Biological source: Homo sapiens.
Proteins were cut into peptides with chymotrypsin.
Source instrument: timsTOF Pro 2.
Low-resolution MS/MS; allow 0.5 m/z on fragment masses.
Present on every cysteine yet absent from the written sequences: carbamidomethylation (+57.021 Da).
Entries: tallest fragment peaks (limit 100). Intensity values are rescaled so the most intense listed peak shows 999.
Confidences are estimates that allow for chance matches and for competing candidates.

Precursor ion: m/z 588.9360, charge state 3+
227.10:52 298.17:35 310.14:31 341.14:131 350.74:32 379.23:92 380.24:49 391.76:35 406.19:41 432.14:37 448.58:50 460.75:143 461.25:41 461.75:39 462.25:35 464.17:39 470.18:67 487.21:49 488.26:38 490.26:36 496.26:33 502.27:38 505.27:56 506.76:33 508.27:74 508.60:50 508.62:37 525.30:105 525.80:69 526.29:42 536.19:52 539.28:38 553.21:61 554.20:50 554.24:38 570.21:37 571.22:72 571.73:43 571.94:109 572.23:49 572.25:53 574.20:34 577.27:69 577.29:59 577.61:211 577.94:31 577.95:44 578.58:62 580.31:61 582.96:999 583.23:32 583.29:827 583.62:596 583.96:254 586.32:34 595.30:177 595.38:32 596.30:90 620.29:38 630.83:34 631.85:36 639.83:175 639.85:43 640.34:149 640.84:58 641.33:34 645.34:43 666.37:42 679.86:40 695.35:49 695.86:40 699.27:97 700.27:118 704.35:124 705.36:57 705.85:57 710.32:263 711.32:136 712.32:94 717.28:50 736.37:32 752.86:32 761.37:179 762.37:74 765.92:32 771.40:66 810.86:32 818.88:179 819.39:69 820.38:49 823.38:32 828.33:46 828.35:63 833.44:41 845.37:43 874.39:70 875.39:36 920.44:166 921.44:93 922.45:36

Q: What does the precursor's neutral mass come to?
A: Result 1763.786 Da; calc: (m/z − 1.00728) × 3.

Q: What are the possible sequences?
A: QDNETEKPIDSETKM, 99%

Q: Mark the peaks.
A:
379.23,y3
508.27,y4
595.30,y5
710.32,y6
823.38,y7
920.44,y8
460.75,y8++
639.83,y11++
704.35,y12++
761.37,y13++
818.88,y14++
487.21,b4
717.28,b6
845.37,b7
490.26,y4-H2O
341.14,b3-NH3
699.27,b6-H2O
700.27,b6-NH3
582.96,parent-H2O+++
711.32,y6 13C
921.44,y8 13C

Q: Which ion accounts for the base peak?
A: Ion parent-H2O+++ is the peak at m/z 582.96: the whole peptide after loss of water.